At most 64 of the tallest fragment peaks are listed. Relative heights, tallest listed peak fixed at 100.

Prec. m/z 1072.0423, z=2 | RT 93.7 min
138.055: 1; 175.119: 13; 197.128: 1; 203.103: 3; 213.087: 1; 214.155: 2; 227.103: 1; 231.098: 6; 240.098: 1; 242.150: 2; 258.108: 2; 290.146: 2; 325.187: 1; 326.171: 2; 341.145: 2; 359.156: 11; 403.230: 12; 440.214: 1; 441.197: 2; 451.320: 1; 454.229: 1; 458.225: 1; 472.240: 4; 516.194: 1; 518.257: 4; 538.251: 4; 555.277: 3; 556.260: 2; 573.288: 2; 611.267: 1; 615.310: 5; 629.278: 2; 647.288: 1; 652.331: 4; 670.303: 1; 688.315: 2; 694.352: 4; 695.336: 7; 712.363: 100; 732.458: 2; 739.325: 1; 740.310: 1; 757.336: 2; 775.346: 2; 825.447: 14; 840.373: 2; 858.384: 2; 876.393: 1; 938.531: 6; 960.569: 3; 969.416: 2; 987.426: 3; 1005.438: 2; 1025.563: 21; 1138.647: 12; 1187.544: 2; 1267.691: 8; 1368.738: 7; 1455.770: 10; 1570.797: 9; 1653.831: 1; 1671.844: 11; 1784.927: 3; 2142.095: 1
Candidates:
* TEQLTDSTEISLLPPDIDR: almost certain
Mods: none
Molecular formula: C91H151N23O36
Intensity explained: 92%
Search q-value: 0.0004
Species: Rattus norvegicus
Labelled peaks: 175.12 -> y1 | 290.15 -> y2 | 403.23 -> y3 | 518.26 -> y4 | 615.31 -> y5 | 712.36 -> y6 | 825.45 -> y7 | 938.53 -> y8 | 1025.56 -> y9 | 1138.65 -> y10 | 1267.69 -> y11 | 1368.74 -> y12 | 1455.77 -> y13 | 1570.80 -> y14 | 1671.84 -> y15 | 1784.93 -> y16 | 231.10 -> b2 | 359.16 -> b3 | 472.24 -> b4 | 573.29 -> b5 | 688.32 -> b6 | 775.35 -> b7 | 876.39 -> b8 | 1005.44 -> b9 | 694.35 -> y6-H2O | 695.34 -> y6-NH3 | 1653.83 -> y15-H2O | 213.09 -> b2-H2O | 341.15 -> b3-H2O | 454.23 -> b4-H2O | 555.28 -> b5-H2O | 556.26 -> b5-NH3 | 670.30 -> b6-H2O | 757.34 -> b7-H2O | 858.38 -> b8-H2O | 987.43 -> b9-H2O | 1187.54 -> b11-H2O | 203.10 -> a2 | 214.16 -> int QL-CO | 240.10 -> int EQ-H2O | 242.15 -> int QL | 258.11 -> int EQ | 326.17 -> int PDI | 441.20 -> int PDID | 458.23 -> int QLTD | 538.25 -> int PPDID

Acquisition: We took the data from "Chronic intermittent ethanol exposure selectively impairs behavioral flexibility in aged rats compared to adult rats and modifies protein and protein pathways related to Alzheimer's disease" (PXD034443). Sample: Rattus norvegicus. Sample conditions: material: hippocampus; time: young adult (8 weeks old at start); tmt mix: ethanol gavage and water gavage rats; fraction: 3. enzyme=trypsin. Data were collected on Q Exactive HF.